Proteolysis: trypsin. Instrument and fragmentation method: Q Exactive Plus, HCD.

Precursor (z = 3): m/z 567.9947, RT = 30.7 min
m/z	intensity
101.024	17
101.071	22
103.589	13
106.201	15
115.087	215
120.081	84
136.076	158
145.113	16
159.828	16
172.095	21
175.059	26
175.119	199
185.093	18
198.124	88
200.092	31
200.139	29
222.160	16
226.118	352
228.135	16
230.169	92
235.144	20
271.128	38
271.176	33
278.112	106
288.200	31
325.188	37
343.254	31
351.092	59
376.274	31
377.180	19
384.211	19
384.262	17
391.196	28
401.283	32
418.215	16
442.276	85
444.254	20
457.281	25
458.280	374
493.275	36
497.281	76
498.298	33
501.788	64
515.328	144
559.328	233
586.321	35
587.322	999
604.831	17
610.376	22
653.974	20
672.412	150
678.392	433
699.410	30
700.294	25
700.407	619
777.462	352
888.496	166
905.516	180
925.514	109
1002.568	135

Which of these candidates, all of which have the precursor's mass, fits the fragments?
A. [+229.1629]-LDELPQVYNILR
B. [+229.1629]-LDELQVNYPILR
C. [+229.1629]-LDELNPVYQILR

Choice A, [+229.1629]-LDELPQVYNILR. Count the b and y ions that match: 14 for A, 9 for B and 9 for C.

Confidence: very high
What each peak is: 101.071 (imm Q), 136.076 (imm Y), 175.119 (y1), 198.124 (PQ-CO internal), 200.139 (QV-CO internal), 226.118 (PQ internal), 228.135 (QV internal), 230.169 (intact tag), 271.176 (y2-NH3), 278.112 (YN internal), 288.200 (y2), 325.188 (PQV internal), 343.254 (b1), 377.180 (VYN internal), 384.262 (y3-NH3), 391.196 (QVY internal), 401.283 (y3), 458.280 (b2), 493.275 (y8-NH3++), 498.298 (y4-NH3), 501.788 (y8++), 515.328 (y4), 559.328 (a3), 587.322 (b3), 672.412 (a4), 678.392 (y5), 700.407 (b4), 777.462 (y6), 888.496 (y7-NH3), 905.516 (y7), 925.514 (b6), 1002.568 (y8)